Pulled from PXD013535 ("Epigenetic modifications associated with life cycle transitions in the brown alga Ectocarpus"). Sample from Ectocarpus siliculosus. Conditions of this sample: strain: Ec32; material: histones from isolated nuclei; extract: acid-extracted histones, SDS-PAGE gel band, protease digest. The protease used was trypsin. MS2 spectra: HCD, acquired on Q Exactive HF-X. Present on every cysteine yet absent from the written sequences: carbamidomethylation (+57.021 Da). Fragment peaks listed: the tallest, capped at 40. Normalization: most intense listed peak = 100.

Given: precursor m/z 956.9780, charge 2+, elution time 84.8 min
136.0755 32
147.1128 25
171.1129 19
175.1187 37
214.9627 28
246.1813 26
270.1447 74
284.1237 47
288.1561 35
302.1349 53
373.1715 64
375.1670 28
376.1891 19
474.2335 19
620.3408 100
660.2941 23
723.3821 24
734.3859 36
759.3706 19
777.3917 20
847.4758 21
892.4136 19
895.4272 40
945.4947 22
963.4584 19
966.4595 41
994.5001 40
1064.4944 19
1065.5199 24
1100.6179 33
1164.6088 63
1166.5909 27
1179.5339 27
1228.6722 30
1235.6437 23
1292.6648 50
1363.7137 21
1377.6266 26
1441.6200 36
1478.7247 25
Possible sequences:
#1 SSIFDAGAGIM[Oxidation]LNP[Oxidation]NFVK, probability 70%
Ion assignments:
147.1128,y1
246.1813,y2
620.3408,y5
734.3859,y6
847.4758,y7
994.5001,y8
1164.6088,y10
1235.6437,y11
1292.6648,y12
1363.7137,y13
1478.7247,y14
288.1561,b3
1228.6722,y12-CH4SO
270.1447,b3-H2O
660.2941,b7-H2O
171.1129,int(GI)
375.1670,int(M[Oxidation]LN)
376.1891,int(IFD)
474.2335,int(P[Oxidation]NFV)